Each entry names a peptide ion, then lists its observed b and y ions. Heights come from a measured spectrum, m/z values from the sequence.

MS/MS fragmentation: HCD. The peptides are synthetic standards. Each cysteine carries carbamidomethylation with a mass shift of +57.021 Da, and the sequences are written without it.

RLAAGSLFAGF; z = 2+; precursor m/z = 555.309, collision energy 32
166.086;100 y1,
223.108;92 y2,
270.192;1 b2,
278.664;2 b6(2+),
294.145;18 y3,
335.206;8 b7(2+),
341.230;3 b3,
408.740;10 b8(2+),
412.267;3 b4,
441.213;4 y4,
444.259;2 b9(2+),
469.288;3 b5,
472.769;1 b10(2+),
554.297;1 y5,
556.320;20 b6,
669.404;91 b7,
816.473;58 b8,
887.510;41 b9,
944.531;28 b10

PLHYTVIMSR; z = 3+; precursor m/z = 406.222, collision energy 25
175.119;14 y1,
253.641;11 y4(2+),
262.151;27 y2,
306.661;33 b5(2+),
348.203;17 b3,
356.195;4 b6(2+),
393.191;100 y3,
506.276;98 y4,
511.266;4 b4,
605.344;27 y5,
612.314;30 b5,
706.392;5 y6,
711.382;22 b6

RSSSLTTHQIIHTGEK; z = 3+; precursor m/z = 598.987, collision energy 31
147.113;42 y1,
333.177;18 y3,
434.225;30 y4,
435.725;36 b8(2+),
499.754;100 b9(2+),
531.788;38 y9(2+),
556.296;69 b10(2+),
571.283;17 y5,
612.838;45 b11(2+),
632.336;15 b6,
681.368;14 b12(2+),
684.367;31 y6,
733.384;69 b7,
797.452;48 y7,
824.924;29 b15(2+),
870.443;12 b8,
925.510;48 y8

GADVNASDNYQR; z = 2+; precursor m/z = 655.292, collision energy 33
129.066;19 b2,
175.119;14 y1,
244.093;100 b3,
303.178;9 y2,
343.161;10 b4,
391.675;1 y6(2+),
427.194;1 y7(2+),
457.204;3 b5,
466.241;7 y3,
484.215;2 y8(2+),
528.241;6 b6,
533.749;1 y9(2+),
580.284;30 y4,
615.273;1 b7,
695.311;22 y5,
730.300;1 b8,
782.343;81 y6,
844.343;1 b9,
853.380;60 y7,
967.423;99 y8,
1007.406;1 b10,
1066.491;8 y9,
1181.518;4 y10

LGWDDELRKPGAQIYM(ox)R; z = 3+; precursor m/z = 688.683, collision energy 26
171.113;15 b2,
175.119;9 y1,
322.154;2 y2,
357.192;10 b3,
472.219;14 b4,
476.239;33 y8(2+),
485.218;8 y3,
540.287;6 y9(2+),
557.288;10 b9(2+),
587.246;7 b5,
598.302;9 y4,
605.814;5 b10(2+),
618.338;14 y10(2+),
634.325;4 b11(2+),
669.844;4 b12(2+),
674.880;27 y11(2+),
716.289;2 b6,
726.360;10 y5,
733.873;6 b13(2+),
739.401;28 y12(2+),
790.415;7 b14(2+),
796.914;53 y13(2+),
829.373;2 b7,
854.419;100 y7,
854.428;100 y14(2+),
871.947;2 b15(2+),
945.464;2 b16(2+),
947.467;32 y15(2+),
951.472;18 y8,
975.978;87 y16(2+),
985.474;5 b8,
1079.567;1 y9,
1113.569;16 b9,
1338.680;1 b12

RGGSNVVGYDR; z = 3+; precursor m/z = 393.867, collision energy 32
175.119;33 y1,
227.108;1 y3(2+),
236.617;1 b5(2+),
271.151;3 b3,
286.151;1 b6(2+),
290.146;5 y2,
305.153;1 y5(2+),
358.183;9 b4,
453.209;6 y3,
472.226;100 b5,
510.231;86 y4,
571.295;38 b6,
609.299;32 y5,
670.363;1 b7,
708.367;1 y6,
727.385;1 b8

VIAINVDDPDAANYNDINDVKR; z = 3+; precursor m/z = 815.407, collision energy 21
175.119;2 y1,
213.160;45 b2,
284.197;62 b3,
303.214;1 y2,
397.281;17 b4,
402.282;2 y3,
487.257;1 y8(2+),
511.324;9 b5,
568.788;1 y9(2+),
610.392;11 b6,
625.810;2 y10(2+),
631.352;1 y5,
661.328;2 y11(2+),
696.847;4 y12(2+),
725.419;1 b7,
744.436;2 y6,
754.360;1 y13(2+),
802.887;47 y14(2+),
840.446;3 b8,
859.463;1 y7,
860.400;18 y15(2+),
917.914;83 y16(2+),
967.448;37 y17(2+),
973.506;3 y8,
1024.469;100 y18(2+),
1081.011;29 y19(2+),
1116.530;64 y20(2+),
1250.612;3 y10,
1604.766;2 y14

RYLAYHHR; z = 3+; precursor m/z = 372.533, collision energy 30
175.119;100 y1,
217.132;7 b3(2+),
225.122;22 y3(2+),
306.654;5 y4(2+),
312.178;39 y2,
320.172;9 b2,
433.256;17 b3,
449.237;32 y3,
504.293;34 b4,
612.300;7 y4,
667.356;20 b5,
683.337;5 y5,
804.415;4 b6

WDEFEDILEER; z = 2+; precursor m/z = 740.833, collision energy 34
175.119;44 y1,
302.114;61 b2,
304.162;68 y2,
431.156;34 b3,
433.204;42 y3,
525.759;1 y8(2+),
546.288;73 y4,
578.225;2 b4,
659.372;100 y5,
707.267;2 b5,
774.399;95 y6,
822.294;2 b6,
903.442;94 y7,
1050.510;93 y8,
1179.553;81 y9,
1294.580;75 y10

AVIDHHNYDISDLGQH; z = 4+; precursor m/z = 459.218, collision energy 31
156.077;100 y1,
171.082;1 y3(2+),
171.113;11 b2,
227.624;3 y4(2+),
284.135;2 y2,
284.197;1 b3,
341.157;35 y3,
355.830;1 b9(3+),
394.196;5 b7(2+),
454.241;15 y4,
475.728;5 b8(2+),
524.241;1 y9(2+),
533.241;62 b9(2+),
536.283;2 b5,
569.268;8 y5,
589.783;5 b10(2+),
633.299;1 b11(2+),
656.300;3 y6,
673.342;2 b6,
690.813;9 b12(2+),
787.385;2 b7,
950.448;1 b8,
1065.475;6 b9

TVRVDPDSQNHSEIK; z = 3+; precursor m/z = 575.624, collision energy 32
147.113;39 y1,
201.123;5 b2,
260.197;41 y2,
286.164;3 b5(2+),
307.169;4 y5(2+),
334.690;2 b6(2+),
357.224;5 b3,
364.190;5 y6(2+),
389.239;3 y3,
392.203;8 b7(2+),
428.220;1 y7(2+),
435.719;6 b8(2+),
456.293;2 b4,
471.736;29 y8(2+),
476.271;16 y4,
556.770;2 b10(2+),
571.320;100 b5,
577.775;37 y10(2+),
613.330;14 y5,
625.300;15 b11(2+),
635.289;2 y11(2+),
668.373;1 b6,
668.816;17 b12(2+),
684.823;1 y12(2+),
727.373;21 y6,
733.337;63 b13(2+),
762.874;1 y13(2+),
783.400;46 b7,
789.879;16 b14(2+),
855.432;4 y7,
870.432;8 b8,
942.464;8 y8,
998.490;7 b9,
1057.491;3 y9,
1112.533;10 b10,
1154.544;1 y10

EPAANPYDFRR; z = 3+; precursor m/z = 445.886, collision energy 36
175.119;48 y1,
239.648;53 y3(2+),
297.161;9 y4(2+),
378.693;3 y5(2+),
427.219;100 y6(2+),
478.288;17 y3,
484.241;26 y7(2+),
519.759;28 y8(2+),
555.278;42 y9(2+),
593.315;9 y4,
756.379;6 y5,
853.432;6 y6